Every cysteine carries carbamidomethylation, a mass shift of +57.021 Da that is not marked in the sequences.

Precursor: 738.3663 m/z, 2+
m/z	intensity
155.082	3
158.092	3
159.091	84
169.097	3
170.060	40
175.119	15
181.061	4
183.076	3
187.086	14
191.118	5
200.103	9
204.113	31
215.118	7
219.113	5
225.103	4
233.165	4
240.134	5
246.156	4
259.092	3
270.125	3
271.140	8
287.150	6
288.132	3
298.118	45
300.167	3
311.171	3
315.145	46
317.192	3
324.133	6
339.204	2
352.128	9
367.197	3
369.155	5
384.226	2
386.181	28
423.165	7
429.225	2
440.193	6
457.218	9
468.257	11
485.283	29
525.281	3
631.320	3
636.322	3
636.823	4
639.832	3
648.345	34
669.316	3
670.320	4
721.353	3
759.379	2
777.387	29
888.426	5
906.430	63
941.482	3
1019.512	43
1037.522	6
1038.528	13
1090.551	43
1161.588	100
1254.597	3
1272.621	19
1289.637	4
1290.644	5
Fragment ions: y1-NH3 (158.092), imm W (159.091), int. PA (169.097), y1 (175.119), int. QA (200.103), int. PAA (240.134), y2 (246.156), int. EE (259.092), int. QAA (271.140), a2 (287.150), b2-NH3 (298.118), y3-NH3 (300.167), int. PAAA (311.171), b2 (315.145), y3 (317.192), b3-NH3 (369.155), int. QAAI (384.226), b3 (386.181), a4 (429.225), b4-NH3 (440.193), b4 (457.218), y5-NH3 (468.257), y5 (485.283), y6-NH3 (631.320), y12-H2O 2+ (636.322), y12-H2O 2+ iso1 (636.823), y6 (648.345), y7-H2O (759.379), y7 (777.387), y8-H2O (888.426), y8 (906.430), y9 (1019.512), y10 (1090.551), y11 (1161.588), y12-NH3 (1272.621), y12 (1289.637), y12 iso1 (1290.644)
Call: WQAAIEEYPAAAR
Estimated probability: 0.99
Also possible: none close
Mods: none
Precursor mass error: -1.6 ppm
Intensity explained: 78%
Bond coverage: 11 of 12
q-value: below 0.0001
Protein match: Precorrin-6A synthase [deacetylating] (cobF, Q5LPH4)
Neutral mass: 1474.718 Da
Residues whose order the peaks leave open: P9-A10

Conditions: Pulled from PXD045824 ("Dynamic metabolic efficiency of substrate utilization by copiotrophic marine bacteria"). The study's record names Alteromonas macleodii and Ruegeria pomeroyi DSS-3. Experimental condition: strain: DSS-3; material: cells; medium: acetate. Enzymatic digestion was performed using trypsin. Measurements were performed with Orbitrap Fusion as the instrument.